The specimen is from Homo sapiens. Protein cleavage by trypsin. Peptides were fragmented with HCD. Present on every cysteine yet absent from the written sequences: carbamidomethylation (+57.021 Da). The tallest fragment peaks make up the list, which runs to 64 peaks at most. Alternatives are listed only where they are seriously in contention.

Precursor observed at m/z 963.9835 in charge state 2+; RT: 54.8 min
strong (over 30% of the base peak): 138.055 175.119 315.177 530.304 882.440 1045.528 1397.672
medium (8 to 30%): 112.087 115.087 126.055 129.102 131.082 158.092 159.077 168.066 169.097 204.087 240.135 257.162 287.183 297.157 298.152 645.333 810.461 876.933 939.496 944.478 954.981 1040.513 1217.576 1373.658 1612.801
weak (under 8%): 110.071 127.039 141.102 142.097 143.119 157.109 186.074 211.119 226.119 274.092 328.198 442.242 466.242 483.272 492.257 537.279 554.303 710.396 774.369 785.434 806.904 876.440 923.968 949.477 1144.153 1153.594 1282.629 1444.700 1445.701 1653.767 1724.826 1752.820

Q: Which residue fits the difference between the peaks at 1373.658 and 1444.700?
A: A residue mass of 71.037, that of alanine (A), matches the observed gap of 71.042.

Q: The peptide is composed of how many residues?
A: It contains 20 residues.

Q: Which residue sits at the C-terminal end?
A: R, that is, arginine.

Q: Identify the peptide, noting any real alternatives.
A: SARPAAGVGDTGIEDANAVR (very strong, 99%)

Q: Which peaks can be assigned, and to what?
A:
112.087: immonium R-NH3
131.082: a2
141.102: int PA-CO
157.109: y1-H2O
158.092: y1-NH3
159.077: b2
169.097: int PA
175.119: y1
240.135: int PAA
257.162: y2-NH3
287.183: a3
297.157: int PAAG
298.152: b3-NH3
315.177: b3
328.198: y3-NH3
442.242: y4-NH3
466.242: b5-NH3
483.272: b5
492.257: b11++
530.304: y5
537.279: b6-NH3
554.303: b6
645.333: y6
710.396: b8
774.369: y7
806.904: y17++
876.440: y18-NH3++
876.933: b19++
882.440: b10
944.478: y9
954.981: precursor-H2O++
1040.513: b12
1045.528: y10
1153.594: b13
1217.576: y12
1282.629: b14
1373.658: y14
1397.672: b15
1444.700: y15
1445.701: y15 M+1
1612.801: y17
1653.767: b18
1752.820: b19